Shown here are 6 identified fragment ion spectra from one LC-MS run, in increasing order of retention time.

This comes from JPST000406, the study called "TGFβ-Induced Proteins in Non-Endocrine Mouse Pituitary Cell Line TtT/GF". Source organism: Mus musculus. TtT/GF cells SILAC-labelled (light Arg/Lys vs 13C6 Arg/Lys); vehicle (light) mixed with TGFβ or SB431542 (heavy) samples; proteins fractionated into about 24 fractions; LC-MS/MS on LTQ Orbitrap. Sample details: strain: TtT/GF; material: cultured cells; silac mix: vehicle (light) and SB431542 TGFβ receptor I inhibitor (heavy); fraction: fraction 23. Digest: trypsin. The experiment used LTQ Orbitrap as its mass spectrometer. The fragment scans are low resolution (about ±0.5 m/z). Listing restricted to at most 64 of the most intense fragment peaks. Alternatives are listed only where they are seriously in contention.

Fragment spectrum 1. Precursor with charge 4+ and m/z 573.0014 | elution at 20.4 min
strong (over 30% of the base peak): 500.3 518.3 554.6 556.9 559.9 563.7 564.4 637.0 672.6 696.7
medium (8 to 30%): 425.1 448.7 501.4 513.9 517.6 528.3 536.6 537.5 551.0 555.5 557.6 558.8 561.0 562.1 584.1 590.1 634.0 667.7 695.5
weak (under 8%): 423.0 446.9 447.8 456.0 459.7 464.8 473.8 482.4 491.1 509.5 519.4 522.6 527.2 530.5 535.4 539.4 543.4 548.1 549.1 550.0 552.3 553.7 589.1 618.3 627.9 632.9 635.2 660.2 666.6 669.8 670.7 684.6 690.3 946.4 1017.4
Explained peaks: 425.1 is y12+++, 448.7 is y13+++, 528.3 is y4-NH3 or y10++, 556.9 is y11++, 590.1 is y17+++, 634.0 is y18+++, 637.0 is y12++, 667.7 is y19+++, 672.6 is y13++, 696.7 is y20+++, 946.4 is b9, 1017.4 is b10
Best hit: DSSTMSHTVAC(+57.02)GGGGDHSHQVR(+6.02) (confidence 99%)
Precursor mass error: +0.5 ppm
Share of listed intensity explained: 34%
Bonds covered: 7 of 21
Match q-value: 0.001
Protein match: Protein kinase C iota type (Prkci, Q62074)
Order taken from the database: D1-S2, S6-V9, G12-R22

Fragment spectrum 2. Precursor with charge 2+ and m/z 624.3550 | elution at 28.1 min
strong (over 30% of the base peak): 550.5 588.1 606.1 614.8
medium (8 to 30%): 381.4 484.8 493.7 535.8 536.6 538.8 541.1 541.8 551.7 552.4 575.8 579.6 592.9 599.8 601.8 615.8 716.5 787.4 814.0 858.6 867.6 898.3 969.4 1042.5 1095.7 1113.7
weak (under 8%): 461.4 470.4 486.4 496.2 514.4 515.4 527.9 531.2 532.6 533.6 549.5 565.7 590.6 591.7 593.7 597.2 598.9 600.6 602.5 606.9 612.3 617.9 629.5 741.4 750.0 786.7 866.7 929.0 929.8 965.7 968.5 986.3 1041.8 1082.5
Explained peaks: 381.4 is y3, 461.4 is b5, 514.4 is b6-H2O, 515.4 is b6-NH3, 716.5 is y6, 787.4 is y7, 858.6 is y8, 867.6 is b9, 1042.5 is y10, 1095.7 is b11, 1113.7 is y11
Best hit: K(+6.02)ALAAAGYDVEK(+6.02) (confidence 90%)
Precursor mass error: -0.5 ppm
Share of listed intensity explained: 15%
Bonds covered: 7 of 11
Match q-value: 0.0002
Order taken from the database: L3-A4, G7-D9, V10-E11

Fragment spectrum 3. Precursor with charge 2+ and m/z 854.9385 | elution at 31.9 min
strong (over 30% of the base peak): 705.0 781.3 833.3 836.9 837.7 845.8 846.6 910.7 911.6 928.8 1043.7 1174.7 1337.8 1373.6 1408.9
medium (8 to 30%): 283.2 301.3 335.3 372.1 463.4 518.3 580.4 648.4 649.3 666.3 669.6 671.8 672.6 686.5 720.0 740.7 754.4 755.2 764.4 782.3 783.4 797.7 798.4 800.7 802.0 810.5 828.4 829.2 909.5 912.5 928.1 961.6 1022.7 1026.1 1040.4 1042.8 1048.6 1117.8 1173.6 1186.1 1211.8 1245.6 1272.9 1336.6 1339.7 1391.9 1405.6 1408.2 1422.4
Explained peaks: 283.2 is b3-H2O, 301.3 is b3, 372.1 is b4, 518.3 is b5-NH3, 648.4 is b6-H2O, 649.3 is b6-NH3, 666.3 is b6, 669.6 is y11++, 672.6 is y6, 705.0 is y12++, 754.4 is y13++, 764.4 is b7-NH3, 781.3 is b7, 782.3 is b7 isotope, 800.7 is y7, 845.8 is prec-H2O++, 909.5 is b8, 928.8 is y8, 1043.7 is y9, 1174.7 is y10, 1337.8 is y11, 1391.9 is y12-NH3, 1408.9 is y12
Best hit: NSVAYMDQQTGNLK(+6.02)K(+6.02) (confidence 99%)
Precursor mass error: -1.7 ppm
Share of listed intensity explained: 43%
Bonds covered: 8 of 14
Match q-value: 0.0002
Protein match: Collagen alpha-1(I) chain (Col1a1, P11087)
Order taken from the database: N1-S2, T10-K15

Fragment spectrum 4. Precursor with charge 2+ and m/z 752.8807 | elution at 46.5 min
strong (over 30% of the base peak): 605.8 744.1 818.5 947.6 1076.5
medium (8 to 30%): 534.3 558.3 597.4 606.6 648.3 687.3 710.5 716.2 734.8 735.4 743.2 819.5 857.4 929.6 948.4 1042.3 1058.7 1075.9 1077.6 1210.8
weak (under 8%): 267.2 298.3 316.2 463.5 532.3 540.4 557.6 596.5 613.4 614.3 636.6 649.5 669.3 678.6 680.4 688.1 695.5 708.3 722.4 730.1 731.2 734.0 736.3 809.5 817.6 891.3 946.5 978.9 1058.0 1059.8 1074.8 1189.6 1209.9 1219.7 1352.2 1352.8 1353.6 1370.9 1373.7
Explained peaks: 267.2 is a2, 298.3 is y2-H2O, 316.2 is y2, 463.5 is y3, 534.3 is y4, 540.4 is b4-H2O, 558.3 is b4, 605.8 is y10++, 648.3 is y5, 649.5 is y5 isotope, 669.3 is b5-H2O, 687.3 is b5, 688.1 is b5 isotope, 716.2 is a6, 744.1 is prec-H2O++, 818.5 is y7, 819.5 is y7 isotope, 857.4 is b7, 929.6 is y8-H2O, 947.6 is y8, 948.4 is y8 isotope, 1042.3 is b9, 1076.5 is y9, 1077.6 is y9 isotope, 1189.6 is b10, 1210.8 is y10, 1352.8 is b11, 1353.6 is b11 isotope, 1373.7 is y11
Best hit: MYK(+6.02)EEGLNAFYK(+6.02) (confidence 99%)
Precursor mass error: -0.1 ppm
Share of listed intensity explained: 69%
Bonds covered: 10 of 11
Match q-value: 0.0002
Protein match: Solute carrier family 25 member 3 (Slc25a3, Q8VEM8)
Order taken from the database: G6-L7

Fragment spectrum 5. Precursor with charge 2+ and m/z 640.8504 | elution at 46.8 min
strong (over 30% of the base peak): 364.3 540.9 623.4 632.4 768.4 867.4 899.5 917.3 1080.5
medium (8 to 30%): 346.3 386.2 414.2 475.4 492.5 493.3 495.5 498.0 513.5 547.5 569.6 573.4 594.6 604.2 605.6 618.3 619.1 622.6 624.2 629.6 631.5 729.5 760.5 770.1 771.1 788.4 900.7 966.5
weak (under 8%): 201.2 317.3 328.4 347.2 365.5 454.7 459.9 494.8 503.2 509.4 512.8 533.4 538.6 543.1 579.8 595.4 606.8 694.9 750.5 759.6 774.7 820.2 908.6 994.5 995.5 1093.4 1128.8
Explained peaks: 201.2 is b2, 346.3 is y3-H2O, 364.3 is y3, 386.2 is a4, 414.2 is b4, 493.3 is y4, 513.5 is b5, 540.9 is y9++, 750.5 is y6-H2O, 768.4 is y6, 788.4 is b7, 867.4 is y7, 899.5 is b8-H2O, 917.3 is b8, 966.5 is y8, 1080.5 is y9, 1128.8 is b10
Best hit: TVNVVQFEPNK(+6.02) (confidence 99%)
Precursor mass error: -0.4 ppm
Share of listed intensity explained: 55%
Bonds covered: 7 of 10
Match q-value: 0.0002
Protein match: Glycine--tRNA ligase (Gars1, Q9CZD3)
Order taken from the database: T1-V2, Q6-F7, P9-N10

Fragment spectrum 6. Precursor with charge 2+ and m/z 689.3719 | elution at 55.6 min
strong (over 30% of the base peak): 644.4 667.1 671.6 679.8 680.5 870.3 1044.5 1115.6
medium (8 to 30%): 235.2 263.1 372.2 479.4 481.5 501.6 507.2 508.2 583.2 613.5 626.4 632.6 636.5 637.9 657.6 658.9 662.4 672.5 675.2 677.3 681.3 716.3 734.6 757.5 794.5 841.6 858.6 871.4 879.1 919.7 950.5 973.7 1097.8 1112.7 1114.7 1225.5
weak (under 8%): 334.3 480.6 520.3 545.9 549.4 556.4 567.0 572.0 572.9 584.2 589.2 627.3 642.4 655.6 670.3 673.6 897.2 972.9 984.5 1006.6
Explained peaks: 235.2 is a2, 263.1 is b2, 334.3 is b3, 481.5 is y4, 520.3 is b5, 549.4 is y10-H2O++, 626.4 is y5-H2O, 644.4 is y5, 680.5 is prec-H2O++, 716.3 is b7-H2O, 734.6 is b7, 757.5 is y6, 841.6 is y7-NH3, 858.6 is y7, 897.2 is b8, 973.7 is y8, 984.5 is b9, 1044.5 is y9, 1112.7 is b10, 1115.6 is y10, 1225.5 is b11
Best hit: YVAADTLYSQIK(+6.02) (confidence 99%)
Precursor mass error: +0.7 ppm
Share of listed intensity explained: 45%
Bonds covered: 10 of 11
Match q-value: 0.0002
Protein match: Dystonin (Dst, Q91ZU6)
Order taken from the database: Y1-V2